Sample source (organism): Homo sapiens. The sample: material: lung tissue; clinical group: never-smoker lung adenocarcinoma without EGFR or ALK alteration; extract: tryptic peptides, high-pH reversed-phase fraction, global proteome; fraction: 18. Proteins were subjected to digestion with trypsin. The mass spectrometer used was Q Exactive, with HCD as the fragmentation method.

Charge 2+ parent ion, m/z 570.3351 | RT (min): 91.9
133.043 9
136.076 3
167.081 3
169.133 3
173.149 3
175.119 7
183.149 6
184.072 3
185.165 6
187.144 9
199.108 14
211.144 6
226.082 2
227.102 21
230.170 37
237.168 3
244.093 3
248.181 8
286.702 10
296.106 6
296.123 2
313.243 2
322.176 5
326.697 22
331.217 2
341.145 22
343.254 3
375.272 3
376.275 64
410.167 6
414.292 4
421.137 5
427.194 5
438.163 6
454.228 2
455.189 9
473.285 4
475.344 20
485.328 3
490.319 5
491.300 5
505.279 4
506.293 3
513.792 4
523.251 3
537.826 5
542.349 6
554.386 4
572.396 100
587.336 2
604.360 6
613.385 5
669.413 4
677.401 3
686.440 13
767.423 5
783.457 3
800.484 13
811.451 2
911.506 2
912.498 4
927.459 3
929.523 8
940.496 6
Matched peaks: a2 183.149, internal-PE-CO 199.108, b2 211.144, internal-EN-H2O 226.082, internal-PE 227.102, cleaved tag 230.170, internal-EN 244.093, b3-H2O 322.176, internal-PEN 341.145, y1 376.275, b4 454.228, internal-PENN 455.189, y2 475.344, y7-NH3++ 505.279, y7++ 513.792, y3-H2O 554.386, y3 572.396, y4-NH3 669.413, y4 686.440, y5-NH3 783.457, y5 800.484, y6-H2O 911.506, y6-NH3 912.498, y6 929.523
First choice: IPENNPVK[TMT6plex]
How sure: confident, 99%
Competing matches: none close
Monoisotopic mass: 1138.6549 Da
Precursor mass error: +0.6 ppm
Intensity explained: 65%
Protein: Junctional adhesion molecule A (F11R, Q9Y624)
Location: 40-47
Taxon: Homo sapiens
Order not shown by the fragments: none